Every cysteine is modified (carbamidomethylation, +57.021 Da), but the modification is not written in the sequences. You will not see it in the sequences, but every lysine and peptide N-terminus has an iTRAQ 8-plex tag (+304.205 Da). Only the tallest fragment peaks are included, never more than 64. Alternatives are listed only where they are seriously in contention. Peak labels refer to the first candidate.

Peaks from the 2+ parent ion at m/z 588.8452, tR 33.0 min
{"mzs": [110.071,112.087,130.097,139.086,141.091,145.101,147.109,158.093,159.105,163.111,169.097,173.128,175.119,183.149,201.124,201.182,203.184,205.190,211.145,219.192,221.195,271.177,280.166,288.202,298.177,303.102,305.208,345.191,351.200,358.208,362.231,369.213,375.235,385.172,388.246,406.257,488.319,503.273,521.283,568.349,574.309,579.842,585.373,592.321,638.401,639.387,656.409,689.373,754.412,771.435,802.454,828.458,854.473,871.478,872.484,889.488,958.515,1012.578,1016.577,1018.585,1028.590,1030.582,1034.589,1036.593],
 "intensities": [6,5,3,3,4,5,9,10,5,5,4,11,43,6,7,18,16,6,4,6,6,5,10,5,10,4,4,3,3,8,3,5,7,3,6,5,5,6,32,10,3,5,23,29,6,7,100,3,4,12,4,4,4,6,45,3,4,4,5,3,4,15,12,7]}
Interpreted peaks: {"175.12": "y(1)+", "288.20": "y(2)+", "375.24": "y(3)+", "488.32": "y(4)+", "585.37": "y(5)+", "656.41": "y(6)+", "771.44": "y(7)+", "406.26": "b(1)+", "521.28": "b(2)+", "592.32": "b(3)+", "689.37": "b(4)+", "802.45": "b(5)+", "889.49": "b(6)+", "158.09": "y(1)-NH3+", "271.18": "y(2)-NH3+", "358.21": "y(3)-NH3+", "568.35": "y(5)-NH3+", "638.40": "y(6)-H2O+", "639.39": "y(6)-NH3+", "754.41": "y(7)-NH3+", "503.27": "b(2)-H2O+", "574.31": "b(3)-H2O+", "871.48": "b(6)-H2O+", "579.84": "precursor-H2O++", "169.10": "internal-AP", "173.13": "internal-LS-CO", "183.15": "internal-PL-CO", "201.12": "internal-LS", "211.15": "internal-PL", "280.17": "internal-PLS-H2O", "298.18": "internal-PLS", "369.21": "internal-APLS", "112.09": "Imm-R-NH3"}
Best candidate: TDAPLSIR, very high, 99%
Mods: only the fixed ones
Molecular formula: C44[13C]7H89N14[15N]O16
Precursor error: -5.0 ppm
Cleavages seen: 7 of 7
Protein: Heat shock protein 75 kDa, mitochondrial (TRAP1, A0A452FD38)
Residues: 332-339
Protein's organism: Capra hircus
Precursor neutral mass: 1175.676 Da
Stretches of unproven order: none

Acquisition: Sample species: Capra hircus. Sample conditions: strain: Anhui white goat; material: ovary; itraq mix: prepubertal and pubertal ovaries. The digesting enzyme was trypsin. For these measurements the instrument was Q Exactive HF.